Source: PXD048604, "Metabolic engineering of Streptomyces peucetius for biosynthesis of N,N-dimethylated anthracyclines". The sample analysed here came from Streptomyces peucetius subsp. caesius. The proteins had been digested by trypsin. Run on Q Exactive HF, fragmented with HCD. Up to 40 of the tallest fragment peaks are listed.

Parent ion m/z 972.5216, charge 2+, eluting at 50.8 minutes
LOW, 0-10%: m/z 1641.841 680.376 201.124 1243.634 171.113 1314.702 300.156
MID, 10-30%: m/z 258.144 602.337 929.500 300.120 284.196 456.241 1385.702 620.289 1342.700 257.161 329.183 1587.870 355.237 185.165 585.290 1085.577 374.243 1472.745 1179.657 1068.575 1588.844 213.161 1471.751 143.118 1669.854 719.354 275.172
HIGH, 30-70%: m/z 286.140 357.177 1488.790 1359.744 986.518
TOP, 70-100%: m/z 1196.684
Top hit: GDLAVEYPLERVPMVQK
ID confidence: 0.99
Not ruled out: none in contention
Modifications: none | Calculated mass: 1943.0186 Da | Explained intensity: 73% | From protein: Pyruvate kinase (pyk, A0ABY6IF33) | Organism: Streptomyces peucetius | Precursor neutral mass: 1943.029 Da
Identified fragments: 275.172 -> y2 | 374.243 -> y3 | 602.337 -> y5 | 1196.684 -> y10 | 1359.744 -> y11 | 680.376 -> y11²⁺ | 1488.790 -> y12 | 1587.870 -> y13 | 286.140 -> b3 | 357.177 -> b4 | 456.241 -> b5 | 585.290 -> b6 | 1243.634 -> b11 | 1342.700 -> b12 | 1669.854 -> b15 | 257.161 -> y2-H2O | 1179.657 -> y10-NH3 | 1471.751 -> y12-NH3 | 258.144 -> a3 | 329.183 -> a4 | 1314.702 -> a12 | 143.118 -> int AV-CO | 171.113 -> int AV | 284.196 -> int LAV | 300.156 -> int DLA | 1472.745 -> y12-NH3 isotope